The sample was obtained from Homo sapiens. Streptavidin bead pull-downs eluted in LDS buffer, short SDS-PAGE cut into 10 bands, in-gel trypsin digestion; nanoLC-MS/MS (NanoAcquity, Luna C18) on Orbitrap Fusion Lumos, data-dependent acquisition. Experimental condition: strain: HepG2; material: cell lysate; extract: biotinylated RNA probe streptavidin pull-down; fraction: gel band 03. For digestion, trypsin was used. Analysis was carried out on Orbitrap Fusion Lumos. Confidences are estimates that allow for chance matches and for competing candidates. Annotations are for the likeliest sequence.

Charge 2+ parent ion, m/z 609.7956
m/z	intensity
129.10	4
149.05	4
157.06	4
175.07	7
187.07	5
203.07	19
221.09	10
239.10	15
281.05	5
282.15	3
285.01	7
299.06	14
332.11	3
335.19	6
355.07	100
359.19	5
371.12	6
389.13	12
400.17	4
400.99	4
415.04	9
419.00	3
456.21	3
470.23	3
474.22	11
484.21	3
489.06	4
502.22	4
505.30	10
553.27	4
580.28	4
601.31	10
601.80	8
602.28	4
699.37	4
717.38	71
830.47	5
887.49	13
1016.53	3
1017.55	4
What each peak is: {"335.19": "y3 +STK", "505.30": "y5 +GL", "717.38": "y7 +PD", "359.19": "y7^2+", "830.47": "y8 +L", "887.49": "y9 +G", "1016.53": "y10 +E", "203.07": "b2 +SD", "332.11": "b3 +E", "389.13": "b4 +G", "502.22": "b5 +L", "129.10": "y1-H2O", "699.37": "y7-H2O", "371.12": "b4-H2O", "484.21": "b5-H2O", "175.07": "a2", "474.22": "a5", "187.07": "internal EG", "470.23": "internal PDGLS"}
Shortlist:
1. SDEGLPDGLSTK [0.99]
Elemental formula: C50H83N13O22
Intensity explained: 46%
Precursor neutral mass: 1217.577 Da
Order not shown by the fragments: S1-D2, P6-D7, G8-L9, S10-K12